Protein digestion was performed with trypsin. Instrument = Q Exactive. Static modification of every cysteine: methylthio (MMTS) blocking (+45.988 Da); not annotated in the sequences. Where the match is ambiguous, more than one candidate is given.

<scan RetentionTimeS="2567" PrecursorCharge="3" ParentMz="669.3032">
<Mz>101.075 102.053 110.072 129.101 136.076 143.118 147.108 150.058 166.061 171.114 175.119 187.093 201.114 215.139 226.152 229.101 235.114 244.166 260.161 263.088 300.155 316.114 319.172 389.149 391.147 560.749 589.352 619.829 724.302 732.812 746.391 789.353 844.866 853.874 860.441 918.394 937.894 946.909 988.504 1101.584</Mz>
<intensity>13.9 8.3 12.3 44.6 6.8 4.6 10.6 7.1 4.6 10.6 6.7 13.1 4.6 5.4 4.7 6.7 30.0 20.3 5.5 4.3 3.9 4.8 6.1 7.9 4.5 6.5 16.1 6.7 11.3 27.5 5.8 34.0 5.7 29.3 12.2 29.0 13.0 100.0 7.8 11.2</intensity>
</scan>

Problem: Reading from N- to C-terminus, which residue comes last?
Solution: Arginine [R].

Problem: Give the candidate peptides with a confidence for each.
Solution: LGEELQSEREEEEEGSR
Match confidence: very strong

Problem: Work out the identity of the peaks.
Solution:
175.119 → y1
319.172 → y3
560.749 → y9^2+
732.812 → y12^2+
789.353 → y13^2+
853.874 → y14^2+
918.394 → y15^2+
946.909 → y16^2+
171.114 → b2
300.155 → b3
724.302 → y12-17^2+
844.866 → y14-18^2+
937.894 → y16-18^2+
143.118 → a2
316.114 → internal GEE